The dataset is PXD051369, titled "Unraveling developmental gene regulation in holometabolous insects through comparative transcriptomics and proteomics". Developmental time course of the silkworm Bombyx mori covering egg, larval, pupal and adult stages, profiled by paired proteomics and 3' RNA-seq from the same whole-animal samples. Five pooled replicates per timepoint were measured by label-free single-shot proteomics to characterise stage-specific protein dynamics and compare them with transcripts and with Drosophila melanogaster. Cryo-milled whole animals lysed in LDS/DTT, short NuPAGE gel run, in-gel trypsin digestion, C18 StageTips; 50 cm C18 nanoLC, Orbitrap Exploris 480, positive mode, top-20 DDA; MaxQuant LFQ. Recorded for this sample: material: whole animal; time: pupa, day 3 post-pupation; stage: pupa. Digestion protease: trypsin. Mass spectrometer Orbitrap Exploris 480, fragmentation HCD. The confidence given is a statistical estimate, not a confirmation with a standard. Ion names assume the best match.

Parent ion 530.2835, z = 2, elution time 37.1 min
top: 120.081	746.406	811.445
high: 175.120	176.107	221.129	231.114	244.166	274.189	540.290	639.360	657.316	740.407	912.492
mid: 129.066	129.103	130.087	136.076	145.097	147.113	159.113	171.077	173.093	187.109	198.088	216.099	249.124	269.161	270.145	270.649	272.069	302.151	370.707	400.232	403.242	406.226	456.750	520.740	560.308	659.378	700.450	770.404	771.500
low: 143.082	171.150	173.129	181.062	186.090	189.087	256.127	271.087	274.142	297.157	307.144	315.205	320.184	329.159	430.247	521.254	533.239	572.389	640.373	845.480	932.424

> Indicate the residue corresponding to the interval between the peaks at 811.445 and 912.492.
Here the gap is 101.047, a match for threonine (T) with its residue mass of 101.048.

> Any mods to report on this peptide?
Nope.

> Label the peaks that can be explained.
{"175.120": "y1 +R", "274.189": "y2 +V", "540.290": "y4 +HE", "270.649": "y4++", "639.360": "y5 +V", "320.184": "y5++", "740.407": "y6 +T", "370.707": "y6++", "811.445": "y7 +A", "406.226": "y7++", "912.492": "y8 +T", "456.750": "y8++", "249.124": "b2 +FT", "231.114": "b2-H2O", "302.151": "b3-H2O", "221.129": "a2", "145.097": "TA-CO internal", "173.093": "TA internal", "274.142": "TAT internal", "120.081": "imm(F)"}

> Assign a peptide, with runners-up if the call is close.
FTATVHEVR, 0.99
Likely also present: GASVSVSSAAPK, 2+, precursor 530.79. Ions: b2 129.066, y1 147.113, b3 216.099, y2 244.166, y3 315.205, y6 560.308, y7 659.378, y8 746.406, y9 845.480